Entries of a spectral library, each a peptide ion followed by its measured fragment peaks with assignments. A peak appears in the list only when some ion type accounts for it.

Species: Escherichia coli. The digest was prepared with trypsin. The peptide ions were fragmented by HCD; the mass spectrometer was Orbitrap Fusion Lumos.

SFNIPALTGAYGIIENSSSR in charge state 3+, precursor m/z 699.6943
175.120 6 y1
207.113 14 a2
235.109 14 b2
349.152 36 b3
349.184 6 y3
396.698 10 y7++
434.241 18 a4
436.217 8 y4
462.237 31 b4
550.260 24 y5
679.303 50 y6
743.412 8 b7
792.388 56 y7
809.417 6 y16-H2O++
809.915 7 y16-NH3++
818.424 100 y16++
844.459 18 b8
874.964 6 y17++
905.473 12 y8
931.988 8 y18++
962.494 39 y9
972.519 10 b10
1125.558 16 y10
1192.604 18 b12
1253.616 10 y12
1305.688 13 b13
1354.665 11 y13
How sure: 99%

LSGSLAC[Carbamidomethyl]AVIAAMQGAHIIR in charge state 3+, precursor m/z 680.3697
173.129 30 a2
201.124 50 b2
327.168 21 b4-H2O
345.178 22 b4
590.836 18 y11++
666.406 28 y6
674.366 42 precursor-H2O+++
675.889 25 y13++
755.905 55 y14++
791.423 92 y15++
794.465 34 y7
847.960 71 y16++
891.481 17 y17++
919.992 100 y18++
925.506 29 y8
963.509 59 y19++
996.543 41 y9
1067.580 63 y10
1180.663 47 y11
How sure: 99%

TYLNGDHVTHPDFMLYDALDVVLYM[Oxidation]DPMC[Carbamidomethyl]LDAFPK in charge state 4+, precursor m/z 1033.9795
244.167 78 y2
391.236 22 y3
426.135 13 internal-YM[Oxidation]D
462.274 9 y4
539.220 9 internal-LYM[Oxidation]D
539.759 19 y9++
577.301 13 y5
752.323 20 y12++
773.688 22 b20+++
806.711 23 b21+++
808.865 15 y13++
839.734 37 b22+++
850.416 9 y7
871.408 19 b15++
877.429 21 b23+++
931.784 9 b24+++
932.118 18 b24+++ M+1
952.940 13 b16++
1010.454 29 b17++
1045.972 37 b18++
1078.510 64 y9
1102.514 15 b19++
1160.027 100 b20++
1193.538 55 y10
1209.562 57 b21++
1259.096 60 b22++
1315.638 33 b23++
1340.574 41 y11
1397.169 9 b24++
1503.638 46 y12
1528.202 10 b26++
1616.722 21 y13
How sure: 99%